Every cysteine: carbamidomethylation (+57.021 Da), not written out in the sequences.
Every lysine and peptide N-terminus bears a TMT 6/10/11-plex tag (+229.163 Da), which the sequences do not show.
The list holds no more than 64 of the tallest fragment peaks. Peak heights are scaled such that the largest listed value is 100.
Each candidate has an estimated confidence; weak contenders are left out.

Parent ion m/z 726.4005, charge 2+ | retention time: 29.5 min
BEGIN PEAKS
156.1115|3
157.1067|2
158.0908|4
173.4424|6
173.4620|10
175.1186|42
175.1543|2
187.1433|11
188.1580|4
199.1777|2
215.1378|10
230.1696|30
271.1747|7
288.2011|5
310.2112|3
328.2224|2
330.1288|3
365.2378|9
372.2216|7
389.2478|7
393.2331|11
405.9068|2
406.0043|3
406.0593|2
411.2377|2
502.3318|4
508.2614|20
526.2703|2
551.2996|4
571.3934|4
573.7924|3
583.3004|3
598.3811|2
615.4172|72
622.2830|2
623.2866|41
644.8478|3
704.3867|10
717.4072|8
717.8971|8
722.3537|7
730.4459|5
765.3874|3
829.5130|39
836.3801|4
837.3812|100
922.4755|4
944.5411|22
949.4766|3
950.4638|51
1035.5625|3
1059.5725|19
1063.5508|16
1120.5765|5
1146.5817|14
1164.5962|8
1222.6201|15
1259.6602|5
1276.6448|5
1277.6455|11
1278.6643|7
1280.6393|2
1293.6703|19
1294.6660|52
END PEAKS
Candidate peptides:
#1 YDDVDLITIR (confidence 0.99)
Modifications: only the fixed ones
Molecular formula: C62[13C]4H107N14[15N]O21
Monoisotopic mass: 1450.7870 Da
Matched intensity: 73%
Backbone bonds with an ion: 9 of 9
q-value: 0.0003
Precursor neutral mass: 1450.786 Da
Order not fixed by the main ion series: none
Labelled peaks:
BEGIN PEAKS
156.1115|3 ?
157.1067|2 y1-H2O
158.0908|4 y1-NH3
173.4424|6 ?
173.4620|10 ?
175.1186|42 y1
175.1543|2 ?
187.1433|11 internal-IT-CO
188.1580|4 ?
199.1777|2 ?
215.1378|10 internal-IT
230.1696|30 intact tag
271.1747|7 y2-NH3
288.2011|5 y2
310.2112|3 internal-LIT-H2O
328.2224|2 internal-LIT
330.1288|3 internal-DDV
365.2378|9 a1
372.2216|7 y3-NH3
389.2478|7 y3
393.2331|11 b1
405.9068|2 ?
406.0043|3 ?
406.0593|2 ?
411.2377|2 ?
502.3318|4 y4
508.2614|20 b2
526.2703|2 ?
551.2996|4 ?
571.3934|4 ?
573.7924|3 ?
583.3004|3 ?
598.3811|2 ?
615.4172|72 y5
622.2830|2 ?
623.2866|41 b3
644.8478|3 ?
704.3867|10 ?
717.4072|8 ?
717.8971|8 ?
722.3537|7 b4
730.4459|5 y6
765.3874|3 ?
829.5130|39 y7
836.3801|4 ?
837.3812|100 b5
922.4755|4 a6
944.5411|22 y8
949.4766|3 ?
950.4638|51 b6
1035.5625|3 ?
1059.5725|19 y9
1063.5508|16 b7
1120.5765|5 ?
1146.5817|14 b8-H2O
1164.5962|8 b8
1222.6201|15 ?
1259.6602|5 b9-H2O
1276.6448|5 ?
1277.6455|11 ?
1278.6643|7 ?
1280.6393|2 ?
1293.6703|19 ?
1294.6660|52 ?
END PEAKS

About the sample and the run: Sample source (organism): Arabidopsis thaliana. Experimental condition: material: seedling. Proteins were subjected to digestion with trypsin. How were the spectra acquired? On Q Exactive, using HCD.